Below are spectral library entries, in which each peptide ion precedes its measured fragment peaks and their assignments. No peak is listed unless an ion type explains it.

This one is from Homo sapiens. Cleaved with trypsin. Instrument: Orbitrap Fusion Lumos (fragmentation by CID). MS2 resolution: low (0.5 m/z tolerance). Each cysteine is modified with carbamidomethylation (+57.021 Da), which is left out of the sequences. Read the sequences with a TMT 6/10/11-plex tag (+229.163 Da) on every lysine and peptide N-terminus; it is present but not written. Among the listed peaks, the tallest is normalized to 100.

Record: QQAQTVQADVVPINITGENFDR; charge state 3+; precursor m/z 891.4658
<pre>
443.3   9 "b6(2+)"
539.4   4 "b3-18"
551.2   9 "y4"
557.3   4 "b3"
600.5   43 "b9(2+)"
638.5   74 "y11(2+)"
650.1   100 "b10(2+)"
680.3   5 "y5"
685.5   16 "b4"
686.5   4 "b4 M+1"
688.0   14 "y12(2+)"
690.4   4 "b11-18(2+)"
699.6   88 "b11(2+)"
737.3   21 "y6"
738.3   6 "y6 M+1"
786.5   14 "b5"
838.4   19 "y7"
839.4   8 "y7 M+1"
867.5   21 "b6-18"
918.2   29 "b15(2+)"
968.5   5 "b16(2+)"
1013.7   6 "b7"
1065.5   21 "y9"
1066.5   8 "y9 M+1"
1192.1   7 "b20(2+)"
1199.6   6 "b9"
1258.6   5 "y11-17"
1275.6   94 "y11"
1276.6   62 "y11 M+1"
1280.8   7 "b10-18"
1298.8   9 "b10"
1299.7   6 "b10 M+1"
1374.7   13 "y12"
1375.8   10 "y12 M+1"
1397.8   38 "b11"
1398.8   25 "b11 M+1"
</pre>
Est. probability: 99%

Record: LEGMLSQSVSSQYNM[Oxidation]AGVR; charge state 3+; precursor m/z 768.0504
<pre>
402.3   26 "y4"
529.3   75 "b3"
564.9   21 "y10(2+)"
578.8   100 "b9-18(2+)"
622.4   59 "b10-18(2+)"
631.5   56 "b10(2+)"
663.4   64 "y6"
675.1   41 "b11(2+)"
730.1   23 "b12-18(2+)"
773.4   30 "b5"
820.6   45 "b13(2+)"
826.4   81 "y7"
827.4   26 "y7 M+1"
937.4   23 "y8-17"
950.9   74 "b15(2+)"
954.5   56 "y8"
955.6   22 "y8 M+1"
986.6   26 "b16(2+)"
1015.0   22 "b17(2+)"
1041.5   30 "y9"
1057.5   40 "b8-18"
1058.5   33 "b8-18 M+1"
1064.6   49 "b18(2+)"
1128.5   59 "y10"
1174.6   41 "b9"
</pre>
Est. probability: 99%

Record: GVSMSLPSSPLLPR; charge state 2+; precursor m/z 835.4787
<pre>
287.3   17 "b1"
358.2   13 "a2"
386.3   21 "b2"
473.1   9 "b3"
576.3   8 "a4"
595.3   11 "y5"
604.3   15 "b4"
663.4   7 "a5"
691.3   29 "b5"
769.2   8 "y7"
776.4   12 "a6"
786.5   26 "b6-18"
804.5   81 "b6"
826.6   40 "prec-18(2+)"
866.5   100 "y8"
867.4   24 "y8 M+1"
979.7   16 "y9"
1057.7   11 "b9-18"
1066.5   40 "y10"
1075.6   25 "b9"
1197.5   23 "y11"
1284.7   46 "y12"
1398.7   13 "b12"
</pre>
Est. probability: 99%